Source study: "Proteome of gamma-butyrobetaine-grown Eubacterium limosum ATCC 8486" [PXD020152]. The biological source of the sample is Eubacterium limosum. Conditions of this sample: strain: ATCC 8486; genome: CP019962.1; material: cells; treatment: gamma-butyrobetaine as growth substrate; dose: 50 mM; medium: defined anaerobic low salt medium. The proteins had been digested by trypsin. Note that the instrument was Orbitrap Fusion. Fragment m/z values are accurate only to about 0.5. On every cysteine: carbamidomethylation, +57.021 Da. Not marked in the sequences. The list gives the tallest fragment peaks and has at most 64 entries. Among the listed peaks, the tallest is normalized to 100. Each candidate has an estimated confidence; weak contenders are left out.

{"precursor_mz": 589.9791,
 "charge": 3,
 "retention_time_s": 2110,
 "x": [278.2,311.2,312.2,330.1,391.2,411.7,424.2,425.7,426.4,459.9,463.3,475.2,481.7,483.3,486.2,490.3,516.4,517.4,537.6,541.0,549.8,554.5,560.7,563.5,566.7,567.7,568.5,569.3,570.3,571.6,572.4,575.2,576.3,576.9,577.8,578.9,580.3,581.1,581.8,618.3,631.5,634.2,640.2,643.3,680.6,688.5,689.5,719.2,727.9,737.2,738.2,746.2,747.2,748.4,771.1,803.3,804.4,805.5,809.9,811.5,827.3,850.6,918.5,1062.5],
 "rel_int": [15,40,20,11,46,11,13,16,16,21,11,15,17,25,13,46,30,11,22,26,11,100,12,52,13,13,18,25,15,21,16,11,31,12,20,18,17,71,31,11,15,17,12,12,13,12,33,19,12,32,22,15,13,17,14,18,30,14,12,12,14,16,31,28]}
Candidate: ELHLN[Deamidated]EIDDVVVLMK, probability 95%
Modified residues: deamidation on N5 | Molecular formula: C78H130N18O26S | Explained intensity: 31% | Neutral mass: 1766.915 Da | Order not shown by the fragments: E1-E6, M14-K15
Identified fragments:
- 278.2: y2+
- 391.2: y3+
- 425.7: b7++
- 459.9: y8++
- 475.2: b4-H2O+
- 483.3: b8++
- 490.3: y4+
- 516.4: y9++
- 581.1: y10++ or b10-H2O++
- 688.5: y6+
- 689.5: b12++
- 719.2: b6-H2O+
- 803.3: y7+
- 918.5: y8+
- 1062.5: b9-H2O+